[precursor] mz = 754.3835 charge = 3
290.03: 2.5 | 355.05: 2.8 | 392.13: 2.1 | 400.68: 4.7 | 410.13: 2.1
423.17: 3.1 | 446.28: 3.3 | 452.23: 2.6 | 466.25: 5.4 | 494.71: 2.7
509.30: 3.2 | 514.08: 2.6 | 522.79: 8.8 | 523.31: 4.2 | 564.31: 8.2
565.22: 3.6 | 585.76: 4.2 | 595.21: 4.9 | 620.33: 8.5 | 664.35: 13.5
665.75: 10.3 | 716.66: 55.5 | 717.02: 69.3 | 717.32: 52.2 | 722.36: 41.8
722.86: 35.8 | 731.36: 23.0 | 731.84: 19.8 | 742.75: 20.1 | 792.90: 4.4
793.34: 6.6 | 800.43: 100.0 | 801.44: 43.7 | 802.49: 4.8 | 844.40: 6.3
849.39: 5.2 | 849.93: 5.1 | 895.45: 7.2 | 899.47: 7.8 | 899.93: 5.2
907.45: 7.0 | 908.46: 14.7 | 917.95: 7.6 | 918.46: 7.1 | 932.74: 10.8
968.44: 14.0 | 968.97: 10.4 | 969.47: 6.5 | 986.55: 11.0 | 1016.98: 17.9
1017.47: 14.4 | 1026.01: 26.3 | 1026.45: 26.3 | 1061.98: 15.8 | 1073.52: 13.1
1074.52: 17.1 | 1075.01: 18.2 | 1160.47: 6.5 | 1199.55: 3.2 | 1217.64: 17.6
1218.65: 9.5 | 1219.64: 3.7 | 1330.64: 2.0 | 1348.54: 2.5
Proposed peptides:
1. IPDTHLVMHGSSSVPQEWLK (0.99)
Modified residues: none | Elemental formula: C101H157N27O30S | Calculated monoisotopic mass: 2260.1310 Da | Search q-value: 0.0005 | From protein: Fructose-1,6-bisphosphate aldolase (BAE27_14750, A0A1E7YIX5) | Organism: Acidithiobacillus caldus | Neutral mass: 2260.129 Da
Interpreted peaks:
290.03: 2.5 = unassigned | 355.05: 2.8 = unassigned | 392.13: 2.1 = unassigned | 400.68: 4.7 = y6++ | 410.13: 2.1 = unassigned
423.17: 3.1 = unassigned | 446.28: 3.3 = y3 | 452.23: 2.6 = unassigned | 466.25: 5.4 = unassigned | 494.71: 2.7 = unassigned
509.30: 3.2 = unassigned | 514.08: 2.6 = unassigned | 522.79: 8.8 = b9++ | 523.31: 4.2 = unassigned | 564.31: 8.2 = b5
565.22: 3.6 = b5 iso1 | 585.76: 4.2 = b11-H2O++ | 595.21: 4.9 = unassigned | 620.33: 8.5 = unassigned | 664.35: 13.5 = unassigned
665.75: 10.3 = unassigned | 716.66: 55.5 = unassigned | 717.02: 69.3 = y19+++ | 717.32: 52.2 = unassigned | 722.36: 41.8 = b14-H2O++
722.86: 35.8 = unassigned | 731.36: 23.0 = b14++ | 731.84: 19.8 = unassigned | 742.75: 20.1 = unassigned | 792.90: 4.4 = y14++
793.34: 6.6 = unassigned | 800.43: 100.0 = y6 | 801.44: 43.7 = y6 iso1 | 802.49: 4.8 = unassigned | 844.40: 6.3 = unassigned
849.39: 5.2 = y15++ | 849.93: 5.1 = unassigned | 895.45: 7.2 = unassigned | 899.47: 7.8 = y7 | 899.93: 5.2 = unassigned
907.45: 7.0 = b8 | 908.46: 14.7 = b17++ | 917.95: 7.6 = y16++ | 918.46: 7.1 = unassigned | 932.74: 10.8 = unassigned
968.44: 14.0 = unassigned | 968.97: 10.4 = y17++ | 969.47: 6.5 = unassigned | 986.55: 11.0 = y8 | 1016.98: 17.9 = y18-H2O++
1017.47: 14.4 = unassigned | 1026.01: 26.3 = y18++ | 1026.45: 26.3 = unassigned | 1061.98: 15.8 = unassigned | 1073.52: 13.1 = y9
1074.52: 17.1 = unassigned | 1075.01: 18.2 = y19++ | 1160.47: 6.5 = y10 | 1199.55: 3.2 = unassigned | 1217.64: 17.6 = y11
1218.65: 9.5 = y11 iso1 | 1219.64: 3.7 = unassigned | 1330.64: 2.0 = unassigned | 1348.54: 2.5 = unassigned

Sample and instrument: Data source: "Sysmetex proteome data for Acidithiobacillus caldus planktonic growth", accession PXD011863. Species: Acidithiobacillus caldus. Cells pelleted, proteins acetone-precipitated, urea/thiourea dissolved, reduced, alkylated, digested with LysC and trypsin, STAGE-tip cleanup; nanoUPLC HSS T3 C18, 180 min gradient, LTQ Orbitrap Elite positive mode, CID ion-trap MS/MS. Sample conditions: material: planktonic cells. The protease used was trypsin. What were the spectra measured on? LTQ Orbitrap Elite. Fragments were measured at unit resolution, so match them within 0.5 m/z.